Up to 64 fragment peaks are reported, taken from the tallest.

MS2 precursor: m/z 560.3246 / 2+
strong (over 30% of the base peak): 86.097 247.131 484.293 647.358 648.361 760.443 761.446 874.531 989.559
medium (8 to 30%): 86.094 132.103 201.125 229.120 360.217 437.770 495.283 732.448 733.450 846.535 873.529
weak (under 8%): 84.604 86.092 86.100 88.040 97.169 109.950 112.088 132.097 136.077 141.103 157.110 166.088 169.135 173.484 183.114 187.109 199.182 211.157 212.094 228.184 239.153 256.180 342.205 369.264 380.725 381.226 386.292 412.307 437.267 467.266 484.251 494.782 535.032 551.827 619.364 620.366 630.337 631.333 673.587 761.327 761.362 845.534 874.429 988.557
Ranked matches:
#1 RVIDYILDL | confident, 99%
Mods: none | Monoisotopic mass: 1118.6336 Da | Bonds covered: 7 of 8 | Source protein: DNA-binding protein inhibitor ID-3 (ID3, Q02535) | Location: 72-80 | Protein's organism: Homo sapiens | Order taken from the database: R1-V2
Assigned peaks:
ion	m/z
imm L/I	86.097
imm D	88.040
imm R-NH3	112.088
y1	132.103
imm Y	136.077
a2	228.184
y2-H2O	229.120
b2-NH3	239.153
y2	247.131
b2	256.180
y3-H2O	342.205
y3	360.217
b3	369.264
b6 2+	380.725
b7 2+	437.267
b4-NH3	467.266
b4	484.293
b8 2+	494.782
a5	619.364
b5-NH3	630.337
b5	647.358
a6	732.448
b6	760.443
a7	845.534
b7	873.529
b8	988.557

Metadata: The biological source of the sample is Homo sapiens. Sample conditions: run type: fraction series; strain: SK-N-MC expressing HLA-A*02:01; material: cells; health: Ewing sarcoma; treatment: interferon gamma; dose: 100 IU/mL; time: 24 h; extract: HLA class I peptides (bb7.2 immunoprecipitation); fraction: 8. Peptides analyzed as is, no protease digest. Mass spectrometer Orbitrap Fusion, fragmentation HCD.